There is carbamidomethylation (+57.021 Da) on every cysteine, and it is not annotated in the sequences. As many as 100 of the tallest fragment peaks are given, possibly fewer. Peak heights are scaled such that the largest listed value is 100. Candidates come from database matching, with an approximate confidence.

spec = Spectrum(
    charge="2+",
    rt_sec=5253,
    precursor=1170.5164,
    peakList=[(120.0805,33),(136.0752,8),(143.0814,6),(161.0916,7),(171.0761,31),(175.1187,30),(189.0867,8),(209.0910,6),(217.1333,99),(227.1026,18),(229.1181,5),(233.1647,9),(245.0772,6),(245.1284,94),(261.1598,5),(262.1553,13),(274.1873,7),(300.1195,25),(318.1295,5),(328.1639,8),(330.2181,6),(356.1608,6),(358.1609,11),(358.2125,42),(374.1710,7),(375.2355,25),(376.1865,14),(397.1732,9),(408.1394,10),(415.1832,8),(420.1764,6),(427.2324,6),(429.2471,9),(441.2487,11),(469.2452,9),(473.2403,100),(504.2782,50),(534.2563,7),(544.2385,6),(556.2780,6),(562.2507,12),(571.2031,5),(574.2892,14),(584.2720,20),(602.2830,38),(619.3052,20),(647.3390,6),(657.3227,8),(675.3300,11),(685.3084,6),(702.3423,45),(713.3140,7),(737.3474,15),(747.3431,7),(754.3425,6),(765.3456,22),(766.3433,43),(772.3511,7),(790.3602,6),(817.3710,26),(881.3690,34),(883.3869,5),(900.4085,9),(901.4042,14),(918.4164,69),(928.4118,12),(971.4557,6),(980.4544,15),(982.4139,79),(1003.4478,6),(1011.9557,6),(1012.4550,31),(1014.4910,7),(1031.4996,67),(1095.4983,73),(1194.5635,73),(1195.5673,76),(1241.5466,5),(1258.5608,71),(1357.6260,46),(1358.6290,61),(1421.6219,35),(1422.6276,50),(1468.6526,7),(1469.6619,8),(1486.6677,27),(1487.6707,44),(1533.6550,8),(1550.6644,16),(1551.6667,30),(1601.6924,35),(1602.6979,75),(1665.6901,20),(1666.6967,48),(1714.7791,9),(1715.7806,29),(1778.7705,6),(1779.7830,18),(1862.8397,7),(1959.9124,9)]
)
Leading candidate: STEPFLDEYYLTDM(ox)DETVR
Confidence: confident, 99%
Other candidates: none in contention
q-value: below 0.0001; Source protein: Methyltransferase domain-containing protein (KIW84_073689, A0A9D4VQQ2); Measured neutral mass: 2339.018 Da; Residues whose order the peaks leave open: S1-T2
Interpreted peaks:
ion	m/z
PFLD internal	473.2403
y8	982.4139
y10-CH4SO isotope	1195.5673
y9	1095.4983
y10-CH4SO	1194.5635
y10	1258.5608
y8-CH4SO	918.4164
y9-CH4SO	1031.4996
y11-CH4SO isotope	1358.6290
y11 isotope	1422.6276
y4	504.2782
y11-CH4SO	1357.6260
y6-CH4SO	702.3423
y12-CH4SO isotope	1487.6707
y6	766.3433
y3-NH3	358.2125
y5-NH3	602.2830
y11	1421.6219
y13-CH4SO	1601.6924
y7	881.3690
immonium F	120.0805
b2-H2O	171.0761
y1	175.1187
y12 isotope	1551.6667
y12-CH4SO	1486.6677
y7-CH4SO	817.3710
y3	375.2355
b3-H2O	300.1195
PFLDEY internal	765.3456
y13	1665.6901
y5	619.3052
y12	1550.6644
FLD internal	376.1865
b5	562.2507
b6	675.3300
LDE internal	358.1609
DEY internal	408.1394
y14-CH4SO	1714.7791
b4-H2O	397.1732
b2	189.0867
immonium Y	136.0752
b6-H2O	657.3227
y12-NH3	1533.6550
b4	415.1832
EPF internal	374.1710
a5	534.2563
y2	274.1873
b7-H2O	772.3511
a2	161.0916
b5-H2O	544.2385
y16(2+)	1011.9557
y16-NH3(2+)	1003.4478
y14	1778.7705
a6	647.3390
EPF-H2O internal	356.1608
b7	790.3602
DEYY internal	571.2031
y10-NH3	1241.5466
b3	318.1295

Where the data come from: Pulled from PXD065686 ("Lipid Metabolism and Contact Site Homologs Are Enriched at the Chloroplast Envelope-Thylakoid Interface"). The sample was obtained from Lathyrus oleraceus. The sample: material: chloroplast membrane fraction; extract: sucrose gradient membrane fraction, in-gel tryptic digest. Enzyme: trypsin. The instrument used was Orbitrap Eclipse.